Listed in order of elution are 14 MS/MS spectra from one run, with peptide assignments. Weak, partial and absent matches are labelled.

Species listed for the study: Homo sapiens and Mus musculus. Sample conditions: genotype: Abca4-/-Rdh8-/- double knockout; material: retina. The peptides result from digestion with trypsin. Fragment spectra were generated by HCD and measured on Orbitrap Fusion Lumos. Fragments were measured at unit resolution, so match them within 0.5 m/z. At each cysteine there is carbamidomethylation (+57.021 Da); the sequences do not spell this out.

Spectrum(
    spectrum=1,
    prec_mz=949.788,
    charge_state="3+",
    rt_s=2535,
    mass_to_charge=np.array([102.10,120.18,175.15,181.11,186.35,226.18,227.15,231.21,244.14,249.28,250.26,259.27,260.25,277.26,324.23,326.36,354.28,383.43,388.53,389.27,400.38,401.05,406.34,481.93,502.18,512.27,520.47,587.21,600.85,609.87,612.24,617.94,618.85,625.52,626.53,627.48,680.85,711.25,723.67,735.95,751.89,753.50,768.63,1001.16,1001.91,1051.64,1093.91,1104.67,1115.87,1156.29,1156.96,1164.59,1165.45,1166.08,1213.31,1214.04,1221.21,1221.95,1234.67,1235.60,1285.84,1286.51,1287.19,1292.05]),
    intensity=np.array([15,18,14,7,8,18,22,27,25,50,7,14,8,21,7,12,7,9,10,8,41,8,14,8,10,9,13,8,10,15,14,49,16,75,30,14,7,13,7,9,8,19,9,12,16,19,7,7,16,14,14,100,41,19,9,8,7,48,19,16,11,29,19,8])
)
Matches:
1) EFENPEVPREEQQ[Deamidated]PQQQQPQPQR [speculative]
2) EFENPEVPREEQ[Deamidated]QPQQQQPQPQR [speculative]
3) EFENPEVPREEQQPQQ[Deamidated]QQPQPQR [speculative]
4) EFENPEVPREEQQPQQQ[Deamidated]QPQPQR [speculative]
Marked peaks under the best match: y1+ 175.15, y3+ 400.38, y5+ 625.52, y6+ 753.50, y10+ 1234.67, y10++ 617.94, y17++ 1051.64, y19++ 1164.59, y20++ 1221.95, y21++ 1286.51, b2+ 277.26, b3+ 406.34, b4+ 520.47, b2-H2O+ 259.27, a1+ 102.10, a2+ 249.28, imm(F) 120.18, y5+ 13C 626.53, y10+ 13C 1235.60

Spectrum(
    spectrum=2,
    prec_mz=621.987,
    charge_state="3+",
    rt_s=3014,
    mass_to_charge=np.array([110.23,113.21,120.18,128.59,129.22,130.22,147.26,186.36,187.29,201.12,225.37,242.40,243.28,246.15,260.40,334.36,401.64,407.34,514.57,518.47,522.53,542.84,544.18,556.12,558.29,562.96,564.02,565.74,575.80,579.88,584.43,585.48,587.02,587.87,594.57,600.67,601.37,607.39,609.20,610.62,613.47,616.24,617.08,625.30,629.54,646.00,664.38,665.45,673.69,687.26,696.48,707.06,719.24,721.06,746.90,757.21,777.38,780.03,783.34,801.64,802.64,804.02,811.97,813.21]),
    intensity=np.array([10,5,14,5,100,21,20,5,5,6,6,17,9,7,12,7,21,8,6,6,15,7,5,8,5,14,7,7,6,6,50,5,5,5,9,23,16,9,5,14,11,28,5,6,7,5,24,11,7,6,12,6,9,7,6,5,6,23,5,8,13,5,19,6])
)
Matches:
1) LKGEM[Oxidation]MDLQ[Deamidated]HGSLFLK [tentative]
2) LKGEMM[Oxidation]DLQ[Deamidated]HGSLFLK [speculative]
Marked peaks under the best match: y1+ 147.26, y2+ 260.40, y3+ 407.34, y5+ 607.39, y7+ 801.64, y9++ 522.53, y12++ 719.24, y14++ 811.97, y15+++ 584.43, b2+ 242.40, b11++ 629.54, y1-H2O+ 129.22, b2-NH3+ 225.37, precursor-H2O+++ 616.24, imm(H) 110.23, imm(F) 120.18

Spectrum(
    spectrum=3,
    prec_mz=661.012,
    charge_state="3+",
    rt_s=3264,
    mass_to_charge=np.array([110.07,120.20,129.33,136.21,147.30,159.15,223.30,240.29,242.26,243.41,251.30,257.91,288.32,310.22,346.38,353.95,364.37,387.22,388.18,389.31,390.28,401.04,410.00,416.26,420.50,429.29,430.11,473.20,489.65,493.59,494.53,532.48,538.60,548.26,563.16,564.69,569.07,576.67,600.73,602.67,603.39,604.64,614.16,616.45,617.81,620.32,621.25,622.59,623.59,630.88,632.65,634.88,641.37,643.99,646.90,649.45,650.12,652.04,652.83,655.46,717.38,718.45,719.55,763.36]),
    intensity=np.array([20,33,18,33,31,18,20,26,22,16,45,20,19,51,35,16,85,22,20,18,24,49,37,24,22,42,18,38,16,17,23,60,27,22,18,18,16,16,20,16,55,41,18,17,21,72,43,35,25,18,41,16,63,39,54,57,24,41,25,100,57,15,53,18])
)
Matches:
1) HLIPAANTGESK[Carbamyl]VFYYK [good]
Modifications: carbamylation on K12
Marked peaks: y1+ 147.30, y2+ 310.22, y3+ 473.20, y4+ 620.32, y5+ 719.55, b2+ 251.30, b3+ 364.37, b5+ 532.48, b6+ 603.39, b7+ 717.38, b8++ 410.00, a2+ 223.30, imm(H) 110.07, imm(F) 120.20, imm(Y) 136.21, b7+ 13C 718.45

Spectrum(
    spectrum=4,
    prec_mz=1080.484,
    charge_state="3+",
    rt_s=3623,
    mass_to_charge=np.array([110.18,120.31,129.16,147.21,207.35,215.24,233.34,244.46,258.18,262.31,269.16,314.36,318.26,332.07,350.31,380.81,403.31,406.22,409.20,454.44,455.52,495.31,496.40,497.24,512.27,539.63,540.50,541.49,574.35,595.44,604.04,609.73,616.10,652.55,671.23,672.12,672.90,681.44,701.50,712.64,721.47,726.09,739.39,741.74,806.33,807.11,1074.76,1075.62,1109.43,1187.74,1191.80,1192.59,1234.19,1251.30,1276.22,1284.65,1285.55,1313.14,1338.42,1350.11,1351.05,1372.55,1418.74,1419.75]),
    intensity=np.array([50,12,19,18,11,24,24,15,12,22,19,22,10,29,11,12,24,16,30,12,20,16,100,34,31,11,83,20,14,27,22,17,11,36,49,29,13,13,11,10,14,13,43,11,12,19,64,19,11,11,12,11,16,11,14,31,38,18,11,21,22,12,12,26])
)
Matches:
1) MTVAHMWFDNQIHEADTTENQSGVSFDK at M+1 [good]
Modifications: none
Marked peaks: y1+ 147.21, y2+ 262.31, y3+ 409.20, y4+ 496.40, y5+ 595.44, y6+ 652.55, y7+ 739.39, y21++ 1191.80, y22++ 1284.65, y23++ 1350.11, y24++ 1418.74, b2+ 233.34, b4+ 403.31, b5+ 540.50, b6+ 671.23, b11++ 681.44, b24++ 1372.55, y1-H2O+ 129.16, y7-H2O+ 721.47, b2-H2O+ 215.24, b3-H2O+ 314.36, imm(H) 110.18, imm(F) 120.31, y4+ 13C 497.24, b5+ 13C 541.49

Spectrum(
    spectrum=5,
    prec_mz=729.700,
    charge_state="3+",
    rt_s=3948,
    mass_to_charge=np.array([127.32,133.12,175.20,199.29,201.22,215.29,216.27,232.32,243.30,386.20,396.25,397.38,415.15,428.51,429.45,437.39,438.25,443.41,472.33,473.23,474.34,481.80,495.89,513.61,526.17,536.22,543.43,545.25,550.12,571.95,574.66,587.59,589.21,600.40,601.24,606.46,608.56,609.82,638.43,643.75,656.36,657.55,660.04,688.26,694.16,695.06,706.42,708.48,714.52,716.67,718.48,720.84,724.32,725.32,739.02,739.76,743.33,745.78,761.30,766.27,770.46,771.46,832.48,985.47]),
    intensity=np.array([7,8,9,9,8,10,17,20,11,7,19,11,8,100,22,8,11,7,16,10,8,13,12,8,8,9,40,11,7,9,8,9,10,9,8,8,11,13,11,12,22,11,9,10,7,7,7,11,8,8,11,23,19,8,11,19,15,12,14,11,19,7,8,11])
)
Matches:
1) K[Carbamyl]ACADATLSQITNNIDPVGR [good]
Modifications: carbamylation on K1
Marked peaks: y1+ 175.20, y2+ 232.32, y4+ 428.51, y5+ 543.43, y6+ 656.36, y7+ 770.46, y9+ 985.47, y10++ 550.12, b2+ 243.30, b5+ 589.21, b7+ 761.30, b10++ 545.25, y6-H2O+ 638.43, a2+ or y2-NH3+ 215.29, y4+ 13C 429.45, y7+ 13C 771.46

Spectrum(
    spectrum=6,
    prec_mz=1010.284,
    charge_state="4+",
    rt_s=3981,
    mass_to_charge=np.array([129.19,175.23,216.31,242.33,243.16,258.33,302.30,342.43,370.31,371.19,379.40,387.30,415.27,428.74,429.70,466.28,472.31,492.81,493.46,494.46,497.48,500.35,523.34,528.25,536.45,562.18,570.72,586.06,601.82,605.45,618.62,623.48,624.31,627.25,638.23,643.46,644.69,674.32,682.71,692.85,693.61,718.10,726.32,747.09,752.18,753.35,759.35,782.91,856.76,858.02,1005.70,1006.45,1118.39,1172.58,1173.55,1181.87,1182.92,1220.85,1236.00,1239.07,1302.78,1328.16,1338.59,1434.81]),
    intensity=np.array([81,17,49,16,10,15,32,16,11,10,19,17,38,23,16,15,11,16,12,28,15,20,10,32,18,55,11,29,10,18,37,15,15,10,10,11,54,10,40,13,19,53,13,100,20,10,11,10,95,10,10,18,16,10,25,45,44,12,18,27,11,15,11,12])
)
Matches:
1) KLHDEEIQELQAQIQEQHVQIDVDVSKPDLTAALR at M+1 [fair]
Marked peaks: y1+ 175.23, y6+ 644.69, y8+ 856.76, y11++ 586.06, y21++ 1181.87, b2+ 242.33, b3+ 379.40, b4+ 494.46, b5+ 623.48, b8++ 497.48, b9++ 562.18, b10+ 1236.00, b10++ 618.62, b11++ 682.71, b12++ 718.10, y3-NH3+ 342.43, b5-H2O+ 605.45

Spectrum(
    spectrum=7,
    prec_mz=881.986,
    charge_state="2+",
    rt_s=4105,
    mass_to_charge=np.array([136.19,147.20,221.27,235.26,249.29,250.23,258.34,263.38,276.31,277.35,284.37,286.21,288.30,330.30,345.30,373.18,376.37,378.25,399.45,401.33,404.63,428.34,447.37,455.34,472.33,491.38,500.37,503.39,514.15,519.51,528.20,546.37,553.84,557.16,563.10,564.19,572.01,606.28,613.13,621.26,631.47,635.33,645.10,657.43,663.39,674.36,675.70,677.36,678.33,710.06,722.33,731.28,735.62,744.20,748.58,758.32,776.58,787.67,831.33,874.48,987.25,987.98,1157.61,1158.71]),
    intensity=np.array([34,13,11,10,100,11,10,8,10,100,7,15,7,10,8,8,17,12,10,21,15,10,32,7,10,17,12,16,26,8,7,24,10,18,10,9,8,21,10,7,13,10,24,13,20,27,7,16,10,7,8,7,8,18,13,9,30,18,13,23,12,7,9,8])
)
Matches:
1) IYVDDGLISLQVK[Carbamyl]EK [good]
Modifications: carbamylation on K13
Marked peaks: y1+ 147.20, y2+ 276.31, y3+ 447.37, y4+ 546.37, y5+ 674.36, y6+ 787.67, y7+ 874.48, y10+ 1157.61, y13++ 744.20, b2+ 277.35, b3+ 376.37, b4+ 491.38, b5+ 606.28, b6+ 663.39, b7+ 776.58, y2-H2O+ 258.34, y5-NH3+ 657.43, b7-H2O+ 758.32, a2+ 249.29, a6+ 635.33, imm(Y) 136.19

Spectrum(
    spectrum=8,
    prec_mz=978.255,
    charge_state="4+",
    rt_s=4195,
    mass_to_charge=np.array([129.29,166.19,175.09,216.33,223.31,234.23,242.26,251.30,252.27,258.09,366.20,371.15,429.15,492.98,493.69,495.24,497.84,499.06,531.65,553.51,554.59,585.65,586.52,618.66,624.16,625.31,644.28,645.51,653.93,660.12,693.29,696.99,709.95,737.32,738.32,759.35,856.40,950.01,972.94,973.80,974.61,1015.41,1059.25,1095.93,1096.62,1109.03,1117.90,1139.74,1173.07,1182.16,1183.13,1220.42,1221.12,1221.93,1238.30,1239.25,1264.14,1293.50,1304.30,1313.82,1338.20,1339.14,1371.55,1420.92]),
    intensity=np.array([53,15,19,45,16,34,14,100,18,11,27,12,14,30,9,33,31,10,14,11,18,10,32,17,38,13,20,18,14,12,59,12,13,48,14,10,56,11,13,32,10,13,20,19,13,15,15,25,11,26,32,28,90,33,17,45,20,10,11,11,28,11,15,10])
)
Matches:
1) LHDEEIQELQAQIQEQHVQIDVDVSKPDLTAALR at M+1 [speculative]
2) LHDEEIQELQAQIQEQ[Deamidated]HVQIDVDVSKPDLTAALR [speculative]
3) LHDEEIQELQAQIQEQHVQ[Deamidated]IDVDVSKPDLTAALR [speculative]
4) LHDEEIQELQAQIQ[Deamidated]EQHVQIDVDVSKPDLTAALR [speculative]
Marked peaks under the best match: y1+ 175.09, y6+ 644.28, y7+ 759.35, y8+ 856.40, y9++ 492.98, y20++ 1117.90, y22++ 1238.30, y24++ 1338.20, y32+++ 1220.42, b2+ 251.30, b3+ 366.20, b4+ 495.24, b5+ 624.16, b6+ 737.32, b8++ 497.84, b9++ 554.59, b10++ 618.66, b11++ or y18-H2O+++ 653.93, precursor-H2O++++ 973.80, b5+ 13C 625.31, b6+ 13C 738.32

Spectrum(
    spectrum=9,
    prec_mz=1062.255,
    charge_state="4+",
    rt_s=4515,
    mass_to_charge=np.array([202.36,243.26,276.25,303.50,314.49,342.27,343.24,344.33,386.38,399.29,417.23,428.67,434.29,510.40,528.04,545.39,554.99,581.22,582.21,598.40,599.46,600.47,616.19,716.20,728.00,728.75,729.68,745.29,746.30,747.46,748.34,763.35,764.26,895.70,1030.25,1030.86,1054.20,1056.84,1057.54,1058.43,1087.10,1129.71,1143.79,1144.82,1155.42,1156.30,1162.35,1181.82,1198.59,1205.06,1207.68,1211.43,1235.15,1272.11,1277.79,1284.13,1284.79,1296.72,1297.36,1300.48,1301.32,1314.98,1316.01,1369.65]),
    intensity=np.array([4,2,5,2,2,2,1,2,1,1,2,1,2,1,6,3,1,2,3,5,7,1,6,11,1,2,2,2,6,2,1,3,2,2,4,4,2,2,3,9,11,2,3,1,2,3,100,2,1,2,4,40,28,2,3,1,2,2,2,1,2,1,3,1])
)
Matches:
1) SNTGGQAFPQCVFDHWQILPGDPFDN[Deamidated]SSRPSQVVAETR [speculative]
2) SNTGGQAFPQCVFDHWQILPGDPFDNSSRPSQ[Deamidated]VVAETR [speculative]
3) SNTGGQAFPQCVFDHWQILPGDPFDNSSRPSQVVAETR at M+1 [speculative]
Marked peaks under the best match: y2+ 276.25, y13++ 716.20, y19++ 1030.86, y21++ 1143.79, y22++ 1207.68, y34+++ 1296.72, b2+ 202.36, b5+ 417.23, b6+ 545.39, b7+ 616.19, b8+ 763.35, b7-H2O+ 598.40, b7-NH3+ 599.46, b8-H2O+ 745.29, y20++ or y28+++ 1087.10, y30+++ or b21-H2O++ 1162.35, b7-NH3+ 13C 600.47

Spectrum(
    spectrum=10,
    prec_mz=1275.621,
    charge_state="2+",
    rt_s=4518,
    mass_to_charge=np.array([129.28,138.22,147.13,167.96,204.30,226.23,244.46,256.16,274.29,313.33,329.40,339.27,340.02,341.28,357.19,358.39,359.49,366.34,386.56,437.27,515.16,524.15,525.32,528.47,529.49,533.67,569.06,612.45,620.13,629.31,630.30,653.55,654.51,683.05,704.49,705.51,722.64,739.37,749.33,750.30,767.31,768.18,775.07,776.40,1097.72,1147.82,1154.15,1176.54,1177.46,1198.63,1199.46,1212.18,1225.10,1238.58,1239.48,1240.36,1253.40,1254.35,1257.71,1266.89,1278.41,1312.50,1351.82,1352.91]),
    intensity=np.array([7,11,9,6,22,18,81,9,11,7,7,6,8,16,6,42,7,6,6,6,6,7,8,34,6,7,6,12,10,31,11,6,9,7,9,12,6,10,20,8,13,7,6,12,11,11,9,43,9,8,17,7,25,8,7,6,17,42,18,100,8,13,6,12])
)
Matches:
1) TPGTWSHITEQ[Deamidated]IGMFSFTGLNPK [speculative]
Marked peaks: y1+ 147.13, y2+ 244.46, y3+ 358.39, y5+ 528.47, y6+ 629.31, y7+ 776.40, y11+ 1198.63, y19++ 1097.72, y21++ 1176.54, y22++ 1225.10, b3+ 256.16, b4+ 357.19, b7+ 767.31, b12+ 1352.91, b13++ 705.51, b21++ 1154.15, y1-H2O+ 129.28, y2-H2O+ 226.23, y3-NH3+ 341.28, b4-H2O+ 339.27, b5-H2O+ 525.32, b7-H2O+ 749.33, a4+ 329.40, a5+ 515.16, a7+ 739.37, b6-H2O+ or y6-NH3+ 612.45, precursor-H2O++ 1266.89, y3+ 13C 359.49, y5+ 13C 529.49, b7-H2O+ 13C 750.30, b7+ 13C 768.18

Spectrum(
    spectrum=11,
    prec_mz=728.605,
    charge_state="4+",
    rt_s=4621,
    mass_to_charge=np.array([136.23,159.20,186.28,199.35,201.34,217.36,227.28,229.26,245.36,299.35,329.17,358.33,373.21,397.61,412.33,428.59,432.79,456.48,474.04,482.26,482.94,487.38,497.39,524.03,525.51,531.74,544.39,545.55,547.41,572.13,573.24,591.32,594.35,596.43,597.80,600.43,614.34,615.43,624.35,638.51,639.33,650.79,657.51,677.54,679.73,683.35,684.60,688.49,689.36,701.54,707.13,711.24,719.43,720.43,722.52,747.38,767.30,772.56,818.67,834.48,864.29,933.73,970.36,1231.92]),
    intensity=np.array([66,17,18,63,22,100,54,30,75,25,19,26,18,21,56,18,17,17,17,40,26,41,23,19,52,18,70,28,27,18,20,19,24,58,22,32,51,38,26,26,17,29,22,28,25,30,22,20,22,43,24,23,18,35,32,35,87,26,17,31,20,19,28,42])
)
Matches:
1) WGEAGAEYVVESTGVFTTMEK[Carbamyl]AGAHLK [fair]
Marked peaks: y3+ 397.61, y3++ 199.35, y5+ 525.51, y6+ 596.43, y14++ 767.30, y18+++ 650.79, b3+ 373.21, b7+ 701.54, b8+ 864.29, b7-H2O+ 683.35, imm(Y) 136.23, imm(W) 159.20

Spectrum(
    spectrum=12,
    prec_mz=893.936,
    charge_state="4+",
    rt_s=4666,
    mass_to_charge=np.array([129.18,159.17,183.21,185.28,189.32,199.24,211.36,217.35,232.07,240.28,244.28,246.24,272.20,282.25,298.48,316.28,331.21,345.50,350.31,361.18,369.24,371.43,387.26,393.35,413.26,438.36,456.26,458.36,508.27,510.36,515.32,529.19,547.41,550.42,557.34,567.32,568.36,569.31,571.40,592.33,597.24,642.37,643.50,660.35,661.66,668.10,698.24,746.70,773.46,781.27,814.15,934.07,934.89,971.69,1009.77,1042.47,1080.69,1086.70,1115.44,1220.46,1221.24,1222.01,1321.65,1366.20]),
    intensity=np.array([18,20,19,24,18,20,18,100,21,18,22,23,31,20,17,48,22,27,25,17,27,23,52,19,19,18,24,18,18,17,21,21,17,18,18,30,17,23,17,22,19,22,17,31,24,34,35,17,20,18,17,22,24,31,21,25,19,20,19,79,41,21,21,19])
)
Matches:
1) SEVACLLASSDPLAQISEDKPYAELWMGTHPR at M+1 [tentative]
2) SEVACLLASSDPLAQ[Deamidated]ISEDKPYAELWMGTHPR [speculative]
Marked peaks under the best match: y2+ 272.20, y4+ 510.36, y5+ 567.32, y6+ 698.24, y21++ 1220.46, y25+++ 934.07, y26+++ 971.69, b3+ 316.28, b4+ 387.26, b6+ 660.35, b7+ 773.46, b4-H2O+ 369.24, b5-H2O+ 529.19, b6-H2O+ 642.37, imm(W) 159.17

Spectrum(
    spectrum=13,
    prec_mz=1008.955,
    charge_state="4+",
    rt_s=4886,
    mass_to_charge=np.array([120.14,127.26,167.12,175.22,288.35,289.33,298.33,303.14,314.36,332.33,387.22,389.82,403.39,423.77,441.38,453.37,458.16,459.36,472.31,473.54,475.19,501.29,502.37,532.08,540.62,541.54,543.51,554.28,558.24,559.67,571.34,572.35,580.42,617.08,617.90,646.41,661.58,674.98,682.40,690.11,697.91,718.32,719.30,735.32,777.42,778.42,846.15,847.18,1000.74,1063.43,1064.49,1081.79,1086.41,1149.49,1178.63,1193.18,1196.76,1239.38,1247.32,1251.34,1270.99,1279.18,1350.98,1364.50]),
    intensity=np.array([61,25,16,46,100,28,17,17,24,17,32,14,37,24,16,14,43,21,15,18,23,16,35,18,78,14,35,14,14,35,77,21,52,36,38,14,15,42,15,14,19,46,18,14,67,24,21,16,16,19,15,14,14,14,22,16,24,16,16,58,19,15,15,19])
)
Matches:
1) CPEALFQPSFLGMESCGIHETTFNSIMK[Carbamyl]CDVDIR [good]
Modifications: carbamylation on K28
Marked peaks: y1+ 175.22, y2+ 288.35, y3+ 403.39, y4+ 502.37, y6+ 777.42, y27+++ 1063.43, b3+ 387.22, b4+ 458.16, b5+ 571.34, b6+ 718.32, b7++ 423.77, b8++ 472.31, b19++ 1081.79, b21++ 1196.76, b22++ 1247.32, b28+++ 1086.41, imm(F) 120.14, b5+ 13C 572.35, b6+ 13C 719.30, y6+ 13C 778.42

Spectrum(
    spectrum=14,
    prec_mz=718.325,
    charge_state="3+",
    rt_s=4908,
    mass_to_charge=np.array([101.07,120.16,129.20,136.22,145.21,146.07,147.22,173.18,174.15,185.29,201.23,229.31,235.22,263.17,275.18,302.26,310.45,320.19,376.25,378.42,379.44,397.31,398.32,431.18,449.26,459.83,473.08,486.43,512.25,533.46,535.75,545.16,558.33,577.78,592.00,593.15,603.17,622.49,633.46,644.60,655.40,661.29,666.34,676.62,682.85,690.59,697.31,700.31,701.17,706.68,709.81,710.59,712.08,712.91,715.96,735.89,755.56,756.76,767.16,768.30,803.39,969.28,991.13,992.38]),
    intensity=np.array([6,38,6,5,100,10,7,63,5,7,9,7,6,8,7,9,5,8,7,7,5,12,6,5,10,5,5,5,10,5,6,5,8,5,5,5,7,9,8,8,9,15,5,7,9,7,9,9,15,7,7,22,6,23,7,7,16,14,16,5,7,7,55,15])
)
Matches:
1) TAFDDAIAELDTLNEDSYK plus a sodium ion in place of a proton (+21.982 Da), site not determined [good]
Marked peaks: y2+ 310.45, y3+ 397.31, y4+ 512.25, y6+ 755.56, y17++ 991.13, b2+ 173.18, b3+ 320.19, b13++ 700.31, y1-H2O+ 129.20, b3-H2O+ 302.26, a2+ 145.21, imm(F) 120.16, imm(Y) 136.22